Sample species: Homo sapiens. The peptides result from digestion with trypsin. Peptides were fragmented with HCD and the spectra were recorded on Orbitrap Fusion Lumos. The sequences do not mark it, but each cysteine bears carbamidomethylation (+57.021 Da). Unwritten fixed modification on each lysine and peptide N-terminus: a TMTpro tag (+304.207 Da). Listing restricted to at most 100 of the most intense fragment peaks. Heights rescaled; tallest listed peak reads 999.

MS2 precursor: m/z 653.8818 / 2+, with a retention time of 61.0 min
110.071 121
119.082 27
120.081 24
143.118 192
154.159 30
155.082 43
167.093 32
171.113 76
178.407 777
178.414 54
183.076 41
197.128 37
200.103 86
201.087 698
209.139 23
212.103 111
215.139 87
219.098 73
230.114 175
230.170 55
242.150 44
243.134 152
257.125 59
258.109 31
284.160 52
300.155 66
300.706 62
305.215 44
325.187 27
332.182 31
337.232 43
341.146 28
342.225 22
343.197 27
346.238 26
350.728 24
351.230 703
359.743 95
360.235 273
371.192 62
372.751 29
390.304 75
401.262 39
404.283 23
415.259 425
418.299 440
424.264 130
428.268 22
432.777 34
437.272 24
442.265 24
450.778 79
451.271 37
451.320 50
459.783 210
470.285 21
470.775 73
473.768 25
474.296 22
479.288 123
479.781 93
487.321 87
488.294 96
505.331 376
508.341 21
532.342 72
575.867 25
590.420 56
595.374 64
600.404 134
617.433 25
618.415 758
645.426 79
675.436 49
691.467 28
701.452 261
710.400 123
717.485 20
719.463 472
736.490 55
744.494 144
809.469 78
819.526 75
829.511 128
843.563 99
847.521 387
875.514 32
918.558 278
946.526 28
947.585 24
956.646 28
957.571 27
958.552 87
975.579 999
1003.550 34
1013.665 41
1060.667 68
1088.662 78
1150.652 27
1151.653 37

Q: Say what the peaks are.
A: 219.098: y2 +EA | 332.182: y3 +L | 418.299: b1 +I | 505.331: b2 +S | 618.415: b3 +L | 719.463: b4 +T | 847.521: b5 +Q | 918.558: b6 +A | 975.579: b7 +G | 1088.662: b8 +L | 201.087: y2-H2O | 371.192: y4-H2O | 487.321: b2-H2O | 600.404: b3-H2O | 701.452: b4-H2O | 829.511: b5-H2O | 957.571: b7-H2O | 958.552: b7-NH3 | 390.304: a1 | 590.420: a3 | 691.467: a4 | 819.526: a5 | 947.585: a7 | 1060.667: a8 | 143.118: internal GL-CO | 171.113: internal GL | 197.128: internal LT-H2O | 200.103: internal QA | 212.103: internal TQ-H2O | 215.139: internal LT | 230.114: internal TQ | 242.150: internal AGL | 243.134: internal LE | 257.125: internal QAG | 300.155: internal GLE | 325.187: internal LTQ-H2O | 343.197: internal LTQ | 305.215: tag ion

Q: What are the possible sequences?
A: ISLTQAGLEA
Est. probability: 99%

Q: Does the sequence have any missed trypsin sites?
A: None present.

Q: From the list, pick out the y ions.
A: y2 and y3.

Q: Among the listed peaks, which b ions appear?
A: b1, b2, b3, b4, b5, b6, b7 and b8.